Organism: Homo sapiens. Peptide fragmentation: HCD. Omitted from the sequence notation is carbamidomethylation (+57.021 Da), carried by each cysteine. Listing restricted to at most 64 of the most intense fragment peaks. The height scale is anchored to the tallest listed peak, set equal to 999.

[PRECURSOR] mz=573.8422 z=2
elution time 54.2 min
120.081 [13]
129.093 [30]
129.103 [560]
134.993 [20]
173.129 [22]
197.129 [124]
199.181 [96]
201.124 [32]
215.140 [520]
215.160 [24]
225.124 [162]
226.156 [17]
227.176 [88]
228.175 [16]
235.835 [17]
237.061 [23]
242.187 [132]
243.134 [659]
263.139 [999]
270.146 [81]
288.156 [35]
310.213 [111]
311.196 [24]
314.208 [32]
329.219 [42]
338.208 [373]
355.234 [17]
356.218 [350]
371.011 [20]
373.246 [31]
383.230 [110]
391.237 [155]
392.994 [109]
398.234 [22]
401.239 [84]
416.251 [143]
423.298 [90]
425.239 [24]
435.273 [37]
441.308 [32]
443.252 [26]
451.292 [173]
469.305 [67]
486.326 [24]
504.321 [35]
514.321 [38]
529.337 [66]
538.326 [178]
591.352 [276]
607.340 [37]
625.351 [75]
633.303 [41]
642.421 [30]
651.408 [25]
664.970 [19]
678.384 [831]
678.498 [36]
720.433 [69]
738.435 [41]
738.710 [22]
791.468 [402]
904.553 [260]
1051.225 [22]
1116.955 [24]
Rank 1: ELLLSSLKPF
Conf.: near certain
PTMs: none
Formula: C55H91N11O15
Calculated mass: 1145.6696 Da
Error: +0.2 ppm
Matched intensity: 77%
Peaks accounted for: y2 +PF 263.139, y3 +K 391.237, y4 +L 504.321, y5 +S 591.352, y6 +S 678.384, y7 +L 791.468, y8 +L 904.553, b2 +EL 243.134, b3 +L 356.218, b4 +L 469.305, b2-18 225.124, b3-18 338.208, b4-18 451.292, b5-18 538.326, b6-18 625.351, b7-18 738.435, a2 215.140, a4 441.308, internal-LS-28 173.129, internal-LL-28 199.181, internal-LS 201.124, internal-KP 226.156, internal-LL 227.176, internal-LK 242.187, internal-LSS-18 270.146, internal-LSS 288.156, internal-LLS 314.208, internal-SLK 329.219, internal-LLSS 401.239, internal-SSLK 416.251, imm(F) 120.081